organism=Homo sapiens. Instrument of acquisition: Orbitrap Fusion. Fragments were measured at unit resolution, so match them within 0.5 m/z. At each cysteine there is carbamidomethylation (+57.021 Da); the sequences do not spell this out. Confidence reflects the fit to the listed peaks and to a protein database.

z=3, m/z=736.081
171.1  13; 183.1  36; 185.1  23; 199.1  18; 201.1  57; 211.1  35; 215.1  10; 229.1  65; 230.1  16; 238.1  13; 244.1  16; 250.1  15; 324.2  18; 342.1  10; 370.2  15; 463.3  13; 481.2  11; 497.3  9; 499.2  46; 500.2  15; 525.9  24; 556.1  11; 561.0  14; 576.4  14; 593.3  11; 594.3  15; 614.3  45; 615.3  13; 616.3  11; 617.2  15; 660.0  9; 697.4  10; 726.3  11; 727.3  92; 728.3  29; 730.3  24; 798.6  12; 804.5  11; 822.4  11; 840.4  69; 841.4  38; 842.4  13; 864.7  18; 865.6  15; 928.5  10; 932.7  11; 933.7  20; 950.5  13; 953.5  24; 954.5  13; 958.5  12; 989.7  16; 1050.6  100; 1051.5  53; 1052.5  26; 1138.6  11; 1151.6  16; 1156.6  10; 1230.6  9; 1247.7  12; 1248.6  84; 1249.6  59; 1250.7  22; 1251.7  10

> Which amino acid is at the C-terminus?
The residue is arginine (R).

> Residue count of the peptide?
Residue count: 19.

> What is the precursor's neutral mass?
The expression (m/z − 1.00728) × 3 evaluates to 2205.221 Da.

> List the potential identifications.
1. VELK(+8)DQTK(+8)PTPLILDEQGR(+10) - near certain, 99%

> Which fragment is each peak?
ion	m/z
y1	185.1
a2	201.1
b2-H2O	211.1
b2	229.1
y4++	250.1
b3-H2O	324.2
b3	342.1
y3	370.2
y4-H2O	481.2
y4	499.2
y4 iso1	500.2
y9++	525.9
y10++	576.4
b5	593.3
y5	614.3
y5 iso1	615.3
y6	727.3
y6 iso1	728.3
precursor-H2O+++	730.3
y14-H2O++	798.6
b7-H2O	804.5
b7	822.4
y7	840.4
y7 iso1	841.4
y8	953.5
y8 iso1	954.5
b8	958.5
y17++	989.7
y9	1050.6
y9 iso1	1051.5
b10-H2O	1138.6
y10	1151.6
b10	1156.6
y11	1248.6
y11 iso1	1249.6

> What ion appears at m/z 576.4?
m/z 576.4 is labelled y10++, which refers to the last 10 residues (TPLILDEQGR), charge 2+.

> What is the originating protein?
U4/U6 small nuclear ribonucleoprotein Prp3 (PRPF3, O43395), residues 245 to 263.

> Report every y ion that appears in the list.
y1, y3, y4, y5, y6, y7, y8, y9, y10, y11 and y17.